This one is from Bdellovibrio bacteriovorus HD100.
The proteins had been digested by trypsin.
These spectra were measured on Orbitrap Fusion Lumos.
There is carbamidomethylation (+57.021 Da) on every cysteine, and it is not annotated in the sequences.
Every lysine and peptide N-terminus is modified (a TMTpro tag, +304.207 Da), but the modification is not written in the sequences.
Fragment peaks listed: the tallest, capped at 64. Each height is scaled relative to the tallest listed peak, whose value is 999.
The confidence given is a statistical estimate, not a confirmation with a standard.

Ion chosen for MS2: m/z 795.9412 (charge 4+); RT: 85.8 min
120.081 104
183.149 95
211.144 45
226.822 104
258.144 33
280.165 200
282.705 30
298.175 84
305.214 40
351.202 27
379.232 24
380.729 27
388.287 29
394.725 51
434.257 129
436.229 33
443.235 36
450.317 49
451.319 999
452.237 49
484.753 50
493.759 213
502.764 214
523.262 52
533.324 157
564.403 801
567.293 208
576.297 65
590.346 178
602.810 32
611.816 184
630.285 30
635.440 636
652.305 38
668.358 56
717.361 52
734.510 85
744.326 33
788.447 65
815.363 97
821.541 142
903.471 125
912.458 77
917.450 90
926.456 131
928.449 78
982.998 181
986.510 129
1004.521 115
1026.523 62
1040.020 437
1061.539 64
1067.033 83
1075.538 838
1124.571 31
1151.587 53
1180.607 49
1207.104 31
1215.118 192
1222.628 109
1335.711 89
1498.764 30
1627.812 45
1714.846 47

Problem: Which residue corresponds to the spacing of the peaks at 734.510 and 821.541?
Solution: Spacing 87.031 -> serine (S), residue mass 87.032.

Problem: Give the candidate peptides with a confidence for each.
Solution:
1) EVGPTDTFALYESHLNAPISVALK (99%)

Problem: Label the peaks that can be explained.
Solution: 451.319 (y1), 564.403 (y2), 282.705 (y2 2+), 635.440 (y3), 734.510 (y4), 821.541 (y5), 434.257 (b1), 533.324 (b2), 590.346 (b3), 788.447 (b5), 903.471 (b6), 1004.521 (b7), 1151.587 (b8), 1222.628 (b9), 1335.711 (b10), 1498.764 (b11), 1627.812 (b12), 1714.846 (b13), 926.456 (b14 2+), 982.998 (b15 2+), 1040.020 (b16 2+), 1075.538 (b17 2+), 1180.607 (b19 2+), 986.510 (b7-H2O), 917.450 (b14-H2O 2+), 1067.033 (b17-NH3 2+), 1215.118 (b20-H2O 2+), 183.149 (PI-CO internal), 211.144 (PI internal), 258.144 (SVA internal), 280.165 (PIS-H2O internal), 298.175 (PIS internal), 436.229 (HLNA internal), 120.081 (imm(F)), 305.214 (tag ion)